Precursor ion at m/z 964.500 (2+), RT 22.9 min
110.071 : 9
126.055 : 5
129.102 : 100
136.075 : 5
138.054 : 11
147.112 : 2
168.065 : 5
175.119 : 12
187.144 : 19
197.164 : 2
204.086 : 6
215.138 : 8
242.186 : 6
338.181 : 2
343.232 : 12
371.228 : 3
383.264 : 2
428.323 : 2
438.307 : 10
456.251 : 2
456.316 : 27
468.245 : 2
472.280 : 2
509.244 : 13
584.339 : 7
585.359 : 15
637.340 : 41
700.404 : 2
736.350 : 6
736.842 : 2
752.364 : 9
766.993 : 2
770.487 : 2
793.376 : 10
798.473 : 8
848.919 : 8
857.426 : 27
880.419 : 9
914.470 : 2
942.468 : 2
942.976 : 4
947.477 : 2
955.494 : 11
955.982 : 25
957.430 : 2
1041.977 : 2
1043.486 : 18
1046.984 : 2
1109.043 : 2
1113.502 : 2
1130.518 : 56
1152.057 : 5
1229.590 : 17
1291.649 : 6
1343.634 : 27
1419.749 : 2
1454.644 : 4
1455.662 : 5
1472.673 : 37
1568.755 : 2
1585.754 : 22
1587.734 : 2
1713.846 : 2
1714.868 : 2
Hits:
* TLKIENVSYQDKGNYR 99%
Molecular formula: C84H134N24O28 | Calculated mass: 1926.9799 Da | Bond coverage: 13 of 15 | Protein match: Neural cell adhesion molecule L1-like protein (CHL1, O00533) | Taxon: Homo sapiens | Neutral mass: 1926.985 Da | Order taken from the database: T1-L2, G13-N14
Peaks accounted for: imm. Y = 136.075, y1+ = 175.119, a2+ = 187.144, b2+ = 215.138, int. LK = 242.186, y2+ = 338.181, b3+ = 343.232, int. KIE = 371.228, a4+ = 428.323, b4-H2O+ = 438.307, b4+ = 456.316, y4+ = 509.244, b5+ = 585.359, y5+ = 637.340, y12++ = 736.842, y6+ = 752.364, y13++ = 793.376, b7+ = 798.473, y14-NH3++ = 848.919, y14++ = 857.426, y7+ = 880.419, prec-H2O++ = 955.494, prec-NH3++ = 955.982, y8+ = 1043.486, y9-NH3+ = 1113.502, y9+ = 1130.518, y10+ = 1229.590, b11+ = 1291.649, y11+ = 1343.634, b12+ = 1419.749, y12-H2O+ = 1454.644, y12+ = 1472.673, y13+ = 1585.754, y14+ = 1713.846

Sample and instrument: Source organism: Homo sapiens. Conditions of this sample: material: urine; clinical group: healthy; extract: protein fraction (ultrafiltration retentate, digested); fraction: fraction 7-9; method: LC-MS/MS, Q Exactive. Fragmentation by HCD.